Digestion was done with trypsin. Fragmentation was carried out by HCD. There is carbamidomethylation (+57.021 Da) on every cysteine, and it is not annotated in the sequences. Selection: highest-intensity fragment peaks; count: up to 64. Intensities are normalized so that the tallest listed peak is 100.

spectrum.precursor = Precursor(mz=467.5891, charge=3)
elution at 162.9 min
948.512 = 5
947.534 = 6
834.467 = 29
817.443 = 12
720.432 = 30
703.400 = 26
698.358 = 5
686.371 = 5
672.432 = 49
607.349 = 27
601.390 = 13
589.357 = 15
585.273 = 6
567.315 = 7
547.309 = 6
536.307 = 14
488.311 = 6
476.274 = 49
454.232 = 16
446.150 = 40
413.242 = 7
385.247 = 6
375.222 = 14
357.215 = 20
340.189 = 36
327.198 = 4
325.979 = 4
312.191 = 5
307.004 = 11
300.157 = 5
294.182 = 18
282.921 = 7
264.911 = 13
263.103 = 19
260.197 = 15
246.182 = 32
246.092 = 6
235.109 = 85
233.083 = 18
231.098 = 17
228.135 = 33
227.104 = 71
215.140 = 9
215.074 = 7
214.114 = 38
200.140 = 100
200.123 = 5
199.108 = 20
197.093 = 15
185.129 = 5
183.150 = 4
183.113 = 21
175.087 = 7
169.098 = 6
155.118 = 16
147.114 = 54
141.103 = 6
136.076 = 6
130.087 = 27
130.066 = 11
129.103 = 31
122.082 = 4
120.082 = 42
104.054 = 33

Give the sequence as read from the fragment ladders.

Converting the precursor at m/z 467.5891 (3+) to neutral mass gives 1399.745 Da.

The y series is read from the C-terminus and starts from water plus a proton (19.018):
y1 147.114: +128.096 = K
y2 246.182: +99.068 = V
y3 375.222: +129.040 = E
y4 476.274: +101.052 = T
y5 589.357: +113.083 = L/I
y6 703.400: +114.043 = N
y8 947.534: +244.134 = a mass that would fit F + P, or L/I + M
From the last y ion to the intact peptide (MH+): 453.22 = a gap of unknown composition

The b ions, taken from the N-terminus, build up from a proton (1.007):
b2 228.135: +227.128 = a mass that would fit A + R, or L/I + N, or Q + V
b4 454.232: +226.097 = a mass that would fit E + P
b5 567.315: +113.083 = L/I
b6 698.358: +131.043 = M

Result: <227.128><226.097>LMNLTEVK, incomplete where a mass is shown. L is written for L/I.

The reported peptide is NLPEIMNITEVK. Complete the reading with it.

Gap 227.128 -> NL (227.127)
Gap 226.097 -> PE (226.095)
Peptide mass: 1399.738 Da (calculated).

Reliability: very high, 99%
Fragment assignments:
104.054	imm M
129.103	y1-H2O
130.087	y1-NH3
147.114	y1
200.140	a2
228.135	b2
246.182	y2
340.189	int(LPE)
357.215	y3-H2O
375.222	y3
454.232	b4
476.274	y4
567.315	b5
585.273	int(PEIMN)
589.357	y5
686.371	y6-NH3
698.358	b6
703.400	y6
947.534	y8